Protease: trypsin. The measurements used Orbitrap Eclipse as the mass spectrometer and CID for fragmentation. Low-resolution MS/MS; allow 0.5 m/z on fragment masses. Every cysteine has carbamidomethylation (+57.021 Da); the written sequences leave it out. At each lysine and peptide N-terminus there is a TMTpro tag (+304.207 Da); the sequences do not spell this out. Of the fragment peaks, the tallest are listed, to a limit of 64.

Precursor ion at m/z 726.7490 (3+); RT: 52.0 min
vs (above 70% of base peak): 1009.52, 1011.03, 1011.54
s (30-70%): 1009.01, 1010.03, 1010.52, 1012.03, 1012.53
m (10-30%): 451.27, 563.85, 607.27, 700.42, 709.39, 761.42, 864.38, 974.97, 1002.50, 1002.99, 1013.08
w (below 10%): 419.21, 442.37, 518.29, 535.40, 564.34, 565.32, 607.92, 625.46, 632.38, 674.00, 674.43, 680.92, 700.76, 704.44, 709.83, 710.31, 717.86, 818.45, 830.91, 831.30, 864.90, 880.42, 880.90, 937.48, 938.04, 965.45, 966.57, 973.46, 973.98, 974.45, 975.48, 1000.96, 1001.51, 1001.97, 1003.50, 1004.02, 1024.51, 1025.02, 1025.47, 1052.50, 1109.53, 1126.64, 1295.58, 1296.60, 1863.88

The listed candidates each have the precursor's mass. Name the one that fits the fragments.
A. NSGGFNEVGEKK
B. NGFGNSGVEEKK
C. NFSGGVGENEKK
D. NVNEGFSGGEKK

Best fit: D

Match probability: 99%
Matched peaks: 451.27 (y1); 442.37 (y2++); 535.40 (y4++); 1126.64 (y5); 563.85 (y5++); 607.27 (y6++); 680.92 (y7++); 709.39 (y8++); 830.91 (y10++); 880.42 (y11++); 419.21 (b1); 518.29 (b2); 632.38 (b3); 761.42 (b4); 818.45 (b5); 965.45 (b6); 1052.50 (b7); 1109.53 (b8); 1295.58 (b10); 864.38 (b11++); 700.42 (y8-H2O++); 937.48 (a6); 1296.60 (b10 isotope)